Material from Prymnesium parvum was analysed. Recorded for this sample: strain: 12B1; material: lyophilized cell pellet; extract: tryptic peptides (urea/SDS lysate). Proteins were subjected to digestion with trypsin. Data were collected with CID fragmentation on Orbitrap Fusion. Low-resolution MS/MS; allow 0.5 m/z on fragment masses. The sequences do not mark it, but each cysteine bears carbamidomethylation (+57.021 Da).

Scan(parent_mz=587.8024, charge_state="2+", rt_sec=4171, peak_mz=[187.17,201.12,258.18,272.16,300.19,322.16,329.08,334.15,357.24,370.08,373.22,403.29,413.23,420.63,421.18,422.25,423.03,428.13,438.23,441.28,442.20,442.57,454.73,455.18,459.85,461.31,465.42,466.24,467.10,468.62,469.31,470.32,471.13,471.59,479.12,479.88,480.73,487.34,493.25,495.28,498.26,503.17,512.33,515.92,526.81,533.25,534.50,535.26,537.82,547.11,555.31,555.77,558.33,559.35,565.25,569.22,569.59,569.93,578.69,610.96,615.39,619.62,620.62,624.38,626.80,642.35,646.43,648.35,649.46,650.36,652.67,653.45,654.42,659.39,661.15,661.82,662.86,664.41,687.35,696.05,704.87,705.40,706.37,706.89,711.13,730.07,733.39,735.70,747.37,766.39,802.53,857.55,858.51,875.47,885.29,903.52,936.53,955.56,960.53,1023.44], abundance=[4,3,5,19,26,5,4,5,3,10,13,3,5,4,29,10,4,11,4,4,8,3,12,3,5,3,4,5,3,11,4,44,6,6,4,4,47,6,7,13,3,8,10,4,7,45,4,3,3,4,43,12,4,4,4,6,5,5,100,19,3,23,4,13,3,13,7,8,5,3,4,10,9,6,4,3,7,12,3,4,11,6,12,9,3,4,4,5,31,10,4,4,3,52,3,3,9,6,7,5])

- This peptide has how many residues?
  Length: 9 residues.

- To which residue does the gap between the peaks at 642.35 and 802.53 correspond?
  For a gap of 160.18, the match is cysteine (C) with carbamidomethylation, with residue mass 160.03.

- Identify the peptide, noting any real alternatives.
  #1 LWQTLCTPR | 0.99

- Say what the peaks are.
  373.22 (y3) | 533.25 (y4) | 747.37 (y6) | 875.47 (y7) | 300.19 (b2) | 428.13 (b3) | 642.35 (b5) | 802.53 (b6) | 903.52 (b7) | 512.33 (b4-17) | 624.38 (b5-18) | 272.16 (y2 or a2) | 578.69 (prec-18^2)

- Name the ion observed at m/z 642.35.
  m/z 642.35, ion b5, the first 5 residues (LWQTL), charge 1+.

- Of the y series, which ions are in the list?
  y3, y4, y6 and y7.